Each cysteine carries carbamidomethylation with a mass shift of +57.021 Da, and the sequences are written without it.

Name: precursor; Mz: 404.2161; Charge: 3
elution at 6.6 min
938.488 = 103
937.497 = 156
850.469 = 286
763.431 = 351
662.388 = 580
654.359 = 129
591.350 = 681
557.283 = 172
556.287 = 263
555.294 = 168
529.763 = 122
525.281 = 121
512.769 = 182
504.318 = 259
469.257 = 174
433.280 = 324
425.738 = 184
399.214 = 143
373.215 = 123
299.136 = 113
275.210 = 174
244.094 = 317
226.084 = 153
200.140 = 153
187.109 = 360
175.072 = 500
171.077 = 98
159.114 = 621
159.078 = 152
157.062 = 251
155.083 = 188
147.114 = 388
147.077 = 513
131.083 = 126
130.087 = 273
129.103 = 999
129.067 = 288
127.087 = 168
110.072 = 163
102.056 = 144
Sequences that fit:
  VSSSSTASASAKK (99%)
Mods: none | Elemental formula: C48H87N15O21 | Calculated monoisotopic mass: 1209.6201 Da | Intensity explained: 76% | Measured neutral mass: 1209.626 Da | Residues the ladder does not order: S10-A11
Assigned peaks: 129.103 y1-H2O, 591.350 y6, 159.114 a2, 662.388 y7, 147.077 internal-SS-CO, 175.072 internal-SS, 147.114 y1, 187.109 b2, 763.431 y8, 433.280 y4, 850.469 y9, 130.087 y1-NH3, 556.287 y12²⁺, 504.318 y5, 157.062 internal-SS-H2O, 425.738 y9²⁺, 512.769 y11²⁺, 469.257 y10²⁺, 275.210 y2, 937.497 y10, 200.140 internal-AK, 159.078 internal-AS, 131.083 internal-AS-CO, 373.215 y8-H2O²⁺

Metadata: Species of origin: Homo sapiens. Conditions of this sample: method: Q Exactive, LC-MS/MS. The method of fragmentation was HCD.